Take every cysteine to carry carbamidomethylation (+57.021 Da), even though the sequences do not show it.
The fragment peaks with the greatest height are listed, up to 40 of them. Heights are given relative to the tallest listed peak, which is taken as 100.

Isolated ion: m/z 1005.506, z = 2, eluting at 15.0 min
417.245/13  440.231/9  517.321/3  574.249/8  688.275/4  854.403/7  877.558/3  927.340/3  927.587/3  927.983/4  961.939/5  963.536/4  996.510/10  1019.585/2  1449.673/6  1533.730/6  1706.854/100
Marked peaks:
b14	1706.854
precursor-H2O²⁺	996.510
Rank 1: TMAKALHWLHELQM[Oxidation]ER
Posterior probability: 15%
Not ruled out: TM[Oxidation]AKALHWLHELQMER, 15%
Precursor neutral mass: 2008.997 Da

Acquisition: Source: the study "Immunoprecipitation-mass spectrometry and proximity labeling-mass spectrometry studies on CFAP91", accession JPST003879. The sample under study is from Mus musculus. Sample details: method: nanoLC-MS/MS, timsTOF Pro. Enzymatic digestion was performed using trypsin.